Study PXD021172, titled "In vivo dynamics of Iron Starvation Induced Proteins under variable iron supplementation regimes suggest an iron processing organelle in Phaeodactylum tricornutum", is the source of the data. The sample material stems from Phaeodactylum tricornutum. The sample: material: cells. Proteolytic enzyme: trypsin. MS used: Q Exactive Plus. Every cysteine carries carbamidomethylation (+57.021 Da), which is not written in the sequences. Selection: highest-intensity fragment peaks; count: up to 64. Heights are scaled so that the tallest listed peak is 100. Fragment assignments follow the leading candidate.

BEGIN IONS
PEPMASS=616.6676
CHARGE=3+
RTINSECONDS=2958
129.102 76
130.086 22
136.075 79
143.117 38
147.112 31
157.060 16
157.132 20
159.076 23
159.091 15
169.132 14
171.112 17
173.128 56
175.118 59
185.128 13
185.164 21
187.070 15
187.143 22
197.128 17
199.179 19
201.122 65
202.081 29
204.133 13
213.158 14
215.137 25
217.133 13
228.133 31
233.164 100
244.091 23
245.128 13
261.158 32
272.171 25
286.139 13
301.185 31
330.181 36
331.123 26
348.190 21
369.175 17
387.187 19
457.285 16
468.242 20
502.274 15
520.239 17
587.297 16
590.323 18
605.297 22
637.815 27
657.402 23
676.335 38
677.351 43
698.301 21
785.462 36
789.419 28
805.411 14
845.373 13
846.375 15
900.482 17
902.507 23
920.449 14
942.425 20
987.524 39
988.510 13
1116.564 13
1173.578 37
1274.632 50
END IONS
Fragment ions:
- 147.112: y1
- 204.133: y2
- 301.185: y3
- 457.285: y4
- 657.402: y6
- 785.462: y7
- 900.482: y8
- 987.524: y9
- 1116.564: y10
- 1173.578: y11
- 587.297: y11 2+
- 1274.632: y12
- 637.815: y12 2+
- 261.158: b2
- 348.190: b3
- 129.102: y1-H2O
- 130.086: y1-NH3
- 330.181: b3-H2O
- 233.164: a2
- 331.123: internal SDQ
Interpretation: LFSLITGESDQSLRPGK, 0.99
Chemical formula: C81H134N22O27; Theoretical neutral mass: 1846.9789 Da; Precursor error: +1.1 ppm; Cleavages seen: 13 of 16; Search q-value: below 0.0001; Precursor neutral mass: 1846.981 Da